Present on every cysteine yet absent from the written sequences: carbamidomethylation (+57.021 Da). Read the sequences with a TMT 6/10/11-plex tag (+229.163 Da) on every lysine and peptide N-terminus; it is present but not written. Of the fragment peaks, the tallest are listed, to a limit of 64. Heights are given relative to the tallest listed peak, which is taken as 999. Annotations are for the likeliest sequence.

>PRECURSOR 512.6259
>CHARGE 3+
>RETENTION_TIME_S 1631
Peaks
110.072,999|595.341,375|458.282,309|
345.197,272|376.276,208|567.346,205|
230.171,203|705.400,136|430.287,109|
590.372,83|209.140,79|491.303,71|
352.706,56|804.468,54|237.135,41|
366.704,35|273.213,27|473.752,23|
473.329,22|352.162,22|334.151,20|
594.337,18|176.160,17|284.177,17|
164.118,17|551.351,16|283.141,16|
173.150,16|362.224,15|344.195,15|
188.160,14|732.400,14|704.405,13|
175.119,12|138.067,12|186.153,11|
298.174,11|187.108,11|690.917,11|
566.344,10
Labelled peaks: 376.276 is y(1) +K, 491.303 is y(2) +D, 590.372 is y(3) +V, 705.400 is y(4) +D, 804.468 is y(5) +V, 345.197 is b(1) +D, 458.282 is b(2) +L, 595.341 is b(3) +H, 298.174 is b(3)^2+, 732.400 is b(4) +H, 366.704 is b(4)^2+, 473.752 is b(6)^2+ +VD, 344.195 is y(4)-H2O^2+, 430.287 is a(2), 567.346 is a(3), 704.405 is a(4), 209.140 is internal-HV-CO, 237.135 is internal-HV, 352.162 is internal-HVD, 110.072 is imm. H, 230.171 is whole tag
Peptide call: DLHHVDVDK
Estimated confidence: 99%
Mods: only the fixed ones; Theoretical neutral mass: 1534.8509 Da; Share of listed intensity explained: 91%; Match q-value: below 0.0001; Protein match: Titin (Ttn, A2ASS6); Observed mass: 1534.856 Da

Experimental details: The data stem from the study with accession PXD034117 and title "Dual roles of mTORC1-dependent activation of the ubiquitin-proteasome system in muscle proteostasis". Sample species: Mus musculus. Sample conditions: material: skeletal muscle. Digestion: trypsin. The instrument used was Q Exactive HF.